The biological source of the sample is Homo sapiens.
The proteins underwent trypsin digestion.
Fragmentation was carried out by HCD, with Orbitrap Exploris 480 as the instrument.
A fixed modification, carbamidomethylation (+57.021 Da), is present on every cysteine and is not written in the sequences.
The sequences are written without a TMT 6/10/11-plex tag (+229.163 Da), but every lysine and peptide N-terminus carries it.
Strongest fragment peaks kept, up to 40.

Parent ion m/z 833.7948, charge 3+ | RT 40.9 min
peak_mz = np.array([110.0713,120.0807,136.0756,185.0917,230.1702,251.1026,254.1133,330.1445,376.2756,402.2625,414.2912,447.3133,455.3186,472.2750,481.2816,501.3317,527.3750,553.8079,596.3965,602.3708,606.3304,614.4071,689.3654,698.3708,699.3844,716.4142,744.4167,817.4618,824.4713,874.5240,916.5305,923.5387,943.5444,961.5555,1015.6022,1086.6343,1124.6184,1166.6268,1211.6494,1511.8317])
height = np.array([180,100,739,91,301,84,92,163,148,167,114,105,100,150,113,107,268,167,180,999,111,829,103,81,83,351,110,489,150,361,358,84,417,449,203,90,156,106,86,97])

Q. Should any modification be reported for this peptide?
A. No modification to report.

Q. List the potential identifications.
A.
1. ALLSPYSYSTTAVVTNPKE - 99%

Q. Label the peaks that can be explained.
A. 136.0756 -> imm(Y); 185.0917 -> internal-SP; 230.1702 -> tag ion; 251.1026 -> internal-YS; 414.2912 -> b2; 455.3186 -> internal-PK; 527.3750 -> b3; 596.3965 -> b4-H2O; 602.3708 -> y3; 614.4071 -> b4; 699.3844 -> y4-NH3; 716.4142 -> y4; 817.4618 -> y5; 874.5240 -> b6; 916.5305 -> y6; 943.5444 -> b7-H2O; 961.5555 -> b7; 1015.6022 -> y7; 1086.6343 -> y8; 1124.6184 -> b8; 1211.6494 -> b9

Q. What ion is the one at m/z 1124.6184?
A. It is b8 at m/z 1124.6184: the first 8 residues (ALLSPYSY), charge 1+.